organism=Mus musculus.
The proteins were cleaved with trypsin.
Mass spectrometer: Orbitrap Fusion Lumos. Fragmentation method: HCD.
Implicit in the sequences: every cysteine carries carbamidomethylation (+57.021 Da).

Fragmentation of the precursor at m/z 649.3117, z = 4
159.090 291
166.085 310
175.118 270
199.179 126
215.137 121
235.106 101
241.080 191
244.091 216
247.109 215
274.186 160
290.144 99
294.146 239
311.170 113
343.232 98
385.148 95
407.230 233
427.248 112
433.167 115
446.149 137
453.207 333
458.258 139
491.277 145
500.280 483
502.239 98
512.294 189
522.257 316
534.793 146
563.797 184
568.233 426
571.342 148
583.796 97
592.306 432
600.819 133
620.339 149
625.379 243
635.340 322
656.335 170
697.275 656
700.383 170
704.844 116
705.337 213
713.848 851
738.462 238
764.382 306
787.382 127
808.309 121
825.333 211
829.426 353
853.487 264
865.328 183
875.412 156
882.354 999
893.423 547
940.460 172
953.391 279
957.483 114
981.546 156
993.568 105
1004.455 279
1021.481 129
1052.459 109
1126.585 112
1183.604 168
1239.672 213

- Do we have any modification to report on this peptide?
  Yes, it is modified: oxidation on M20.

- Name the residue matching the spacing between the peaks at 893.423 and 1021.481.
  The separation is 128.058, consistent with glutamine (Q) at residue mass 128.059.

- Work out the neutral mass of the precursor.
  First m/z − 1.00728, then × 4: 2593.218 Da.

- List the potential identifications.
  KFVHLLDQSDQDFQEELDLM(+15.99)K
Match probability: 0.99

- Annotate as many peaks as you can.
  b(12)++ at 713.85, y(7)+ at 893.42, b(10)++ at 592.31, y(7)-CH4SO+ at 829.43, y(5)+ at 635.34, y(4)+ at 522.26, y(6)+ at 764.38, y(8)-NH3+ at 1004.46, b(7)+ at 853.49, b(5)+ at 625.38, y(2)+ at 294.15, b(6)+ at 738.46, y(3)+ at 407.23, internal-DQ at 244.09, b(12)-NH3++ at 705.34, b(4)+ at 512.29, y(6)-CH4SO+ at 700.38, b(11)++ at 656.34, b(10)+ at 1183.60, y(7)-H2O+ at 875.41, b(8)+ at 981.55, y(5)-CH4SO+ at 571.34, b(9)++ at 534.79, b(8)++ at 491.28, y(4)-CH4SO+ at 458.26, internal-DQSD at 446.15, y(8)+ at 1021.48, b(13)++ at 787.38, b(12)-H2O++ at 704.84, y(8)-CH4SO+ at 957.48, b(7)++ at 427.25, y(3)-CH4SO+ at 343.23, y(8)-H2O++ at 502.24, b(10)-NH3++ at 583.80

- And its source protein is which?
  Ras GTPase-activating-like protein IQGAP1 (Iqgap1, Q9JKF1), residues 871 to 891.